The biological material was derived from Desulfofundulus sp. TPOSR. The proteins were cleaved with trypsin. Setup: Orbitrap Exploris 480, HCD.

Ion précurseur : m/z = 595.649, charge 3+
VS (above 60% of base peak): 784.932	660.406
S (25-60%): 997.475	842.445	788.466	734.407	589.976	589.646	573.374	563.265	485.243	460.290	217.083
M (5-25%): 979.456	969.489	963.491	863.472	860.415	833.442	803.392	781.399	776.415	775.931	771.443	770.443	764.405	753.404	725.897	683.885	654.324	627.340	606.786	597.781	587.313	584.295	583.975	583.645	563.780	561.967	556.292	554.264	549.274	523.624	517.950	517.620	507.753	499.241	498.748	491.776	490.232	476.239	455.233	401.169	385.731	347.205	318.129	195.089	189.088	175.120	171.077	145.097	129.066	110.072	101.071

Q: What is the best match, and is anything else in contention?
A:
1. TDTTLRDGHQSLLATR (99%)

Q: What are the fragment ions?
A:
101.07  imm. Q
110.07  imm. H
175.12  y1
189.09  a2
195.09  internal GH
217.08  b2
318.13  b3
347.21  y3
385.73  y7-H2O^2
401.17  b4-H2O
460.29  y4
490.23  b9-H2O^2
491.78  y9^2
499.24  b9^2
523.62  y14^3
554.26  b10-H2O^2
561.97  y15^3
563.27  b10^2
573.37  y5
589.65  precursor-H2O^3
589.98  precursor-NH3^3
597.78  b11-H2O^2
606.79  b11^2
627.34  y11^2
654.32  b12-H2O^2
660.41  y6
683.89  y12^2
725.90  y13-NH3^2
734.41  y13^2
771.44  y7-NH3
775.93  y14-H2O^2
776.42  y14-NH3^2
784.93  y14^2
788.47  y7
803.39  b7
833.44  y15-H2O^2
842.45  y15^2
860.42  b8
979.46  b9-H2O
997.48  b9